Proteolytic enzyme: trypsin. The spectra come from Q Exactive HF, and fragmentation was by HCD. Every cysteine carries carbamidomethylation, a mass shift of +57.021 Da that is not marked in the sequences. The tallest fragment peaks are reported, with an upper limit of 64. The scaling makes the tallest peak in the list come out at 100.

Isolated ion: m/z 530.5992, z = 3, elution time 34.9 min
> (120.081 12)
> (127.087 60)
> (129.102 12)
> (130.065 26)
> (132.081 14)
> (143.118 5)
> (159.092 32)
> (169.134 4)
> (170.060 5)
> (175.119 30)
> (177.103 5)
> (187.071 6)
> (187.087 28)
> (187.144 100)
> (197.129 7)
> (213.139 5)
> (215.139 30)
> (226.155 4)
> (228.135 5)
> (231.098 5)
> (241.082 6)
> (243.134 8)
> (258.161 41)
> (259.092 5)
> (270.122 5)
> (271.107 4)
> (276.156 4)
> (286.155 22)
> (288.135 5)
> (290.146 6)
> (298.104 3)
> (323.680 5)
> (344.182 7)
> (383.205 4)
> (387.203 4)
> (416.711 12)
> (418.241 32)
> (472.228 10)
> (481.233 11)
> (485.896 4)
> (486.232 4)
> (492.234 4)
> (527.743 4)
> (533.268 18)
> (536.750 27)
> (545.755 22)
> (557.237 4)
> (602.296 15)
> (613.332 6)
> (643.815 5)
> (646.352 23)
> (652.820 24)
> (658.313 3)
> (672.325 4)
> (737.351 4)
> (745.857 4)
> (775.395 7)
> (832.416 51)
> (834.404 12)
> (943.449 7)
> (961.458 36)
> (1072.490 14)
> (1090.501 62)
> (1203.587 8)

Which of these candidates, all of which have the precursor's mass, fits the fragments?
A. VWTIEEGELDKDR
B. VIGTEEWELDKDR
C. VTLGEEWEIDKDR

Candidate A.

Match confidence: 99%
Ions assigned:
immonium W 159.092
y1 175.119
internal-EG 187.071
internal-TI-CO 187.144
internal-TI-H2O 197.129
internal-TI 215.139
internal-EE-CO 231.098
internal-EE-H2O 241.082
internal-IE 243.134
a2 258.161
internal-EE 259.092
internal-WT-H2O 270.122
b2 286.155
internal-WT 288.135
y2 290.146
y5(2+) 323.680
internal-TIE 344.182
b3 387.203
y7(2+) 416.711
y3 418.241
y8-H2O(2+) 472.228
y8(2+) 481.233
y4 533.268
y9-H2O(2+) 536.750
y9(2+) 545.755
y10(2+) 602.296
y11-H2O(2+) 643.815
y5 646.352
y11(2+) 652.820
y12-NH3(2+) 737.351
y12(2+) 745.857
y6 775.395
y7 832.416
y8-H2O 943.449
y8 961.458
y9-H2O 1072.490
y9 1090.501
y10 1203.587